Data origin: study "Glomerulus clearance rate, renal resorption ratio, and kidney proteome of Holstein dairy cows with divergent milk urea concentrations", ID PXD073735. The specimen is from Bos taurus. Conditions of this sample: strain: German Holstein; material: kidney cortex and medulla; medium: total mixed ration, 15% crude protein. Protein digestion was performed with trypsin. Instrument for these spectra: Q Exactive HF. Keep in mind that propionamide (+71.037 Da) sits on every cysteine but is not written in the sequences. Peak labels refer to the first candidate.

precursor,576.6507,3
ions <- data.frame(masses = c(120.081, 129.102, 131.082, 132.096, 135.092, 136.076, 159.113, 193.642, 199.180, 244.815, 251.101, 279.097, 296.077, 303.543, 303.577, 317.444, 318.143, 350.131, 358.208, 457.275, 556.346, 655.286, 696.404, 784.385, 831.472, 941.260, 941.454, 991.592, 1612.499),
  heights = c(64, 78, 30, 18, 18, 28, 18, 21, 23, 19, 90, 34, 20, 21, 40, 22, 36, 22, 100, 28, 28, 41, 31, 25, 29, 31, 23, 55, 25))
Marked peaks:
- y2^2 +NK, 131.082
- y3 +P, 358.208
- y4 +V, 457.275
- y5 +V, 556.346
- y8 +GAF, 831.472
- b9, 784.385
- y1-18, 129.102
- immonium F, 120.081
Candidate sequences:
- SAGSAEPLALGAFVVPNK [probable, 90%]
Calculated monoisotopic mass: 1726.9254 Da
Explained intensity: 38%
Cleavages seen: 6 of 17
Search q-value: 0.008
Neutral mass: 1726.930 Da
Residues whose order the peaks leave open: S1-A9, G11-F13, N17-K18